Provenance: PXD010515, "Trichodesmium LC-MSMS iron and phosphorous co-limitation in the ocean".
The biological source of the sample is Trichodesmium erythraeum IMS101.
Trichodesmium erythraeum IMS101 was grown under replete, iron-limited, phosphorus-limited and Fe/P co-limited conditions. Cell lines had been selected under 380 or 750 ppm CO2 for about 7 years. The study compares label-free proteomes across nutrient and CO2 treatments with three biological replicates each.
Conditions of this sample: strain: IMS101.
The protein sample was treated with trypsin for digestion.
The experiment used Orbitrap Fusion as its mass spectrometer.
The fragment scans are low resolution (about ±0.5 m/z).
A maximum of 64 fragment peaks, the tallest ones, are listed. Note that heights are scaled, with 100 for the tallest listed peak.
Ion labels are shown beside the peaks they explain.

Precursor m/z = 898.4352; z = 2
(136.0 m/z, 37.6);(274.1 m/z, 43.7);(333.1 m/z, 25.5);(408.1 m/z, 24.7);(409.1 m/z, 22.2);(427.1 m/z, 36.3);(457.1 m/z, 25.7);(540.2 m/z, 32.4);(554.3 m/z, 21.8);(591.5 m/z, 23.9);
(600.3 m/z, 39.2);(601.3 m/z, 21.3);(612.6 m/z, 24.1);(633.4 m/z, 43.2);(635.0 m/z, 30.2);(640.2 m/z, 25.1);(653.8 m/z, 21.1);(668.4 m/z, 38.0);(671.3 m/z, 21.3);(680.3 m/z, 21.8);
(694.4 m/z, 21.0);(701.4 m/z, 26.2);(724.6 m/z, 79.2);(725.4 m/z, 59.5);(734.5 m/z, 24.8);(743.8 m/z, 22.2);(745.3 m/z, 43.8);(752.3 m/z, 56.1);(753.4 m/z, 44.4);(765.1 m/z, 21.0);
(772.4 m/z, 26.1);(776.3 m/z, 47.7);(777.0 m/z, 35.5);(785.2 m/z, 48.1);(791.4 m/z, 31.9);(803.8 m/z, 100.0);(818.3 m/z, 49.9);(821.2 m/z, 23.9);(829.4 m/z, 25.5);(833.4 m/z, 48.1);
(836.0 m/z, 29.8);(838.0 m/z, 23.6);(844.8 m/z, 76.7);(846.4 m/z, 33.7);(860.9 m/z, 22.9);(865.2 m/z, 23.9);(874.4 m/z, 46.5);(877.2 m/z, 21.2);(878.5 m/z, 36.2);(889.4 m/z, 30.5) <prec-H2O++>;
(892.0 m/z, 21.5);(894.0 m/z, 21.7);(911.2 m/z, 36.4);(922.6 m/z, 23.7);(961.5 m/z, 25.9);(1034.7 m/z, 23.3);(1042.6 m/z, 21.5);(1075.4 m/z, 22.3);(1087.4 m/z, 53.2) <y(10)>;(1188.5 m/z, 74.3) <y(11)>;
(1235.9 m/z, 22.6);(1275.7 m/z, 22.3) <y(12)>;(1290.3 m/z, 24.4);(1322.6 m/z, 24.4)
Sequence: GDGSFGSTTNFPVGSLPR
Reliability: 60%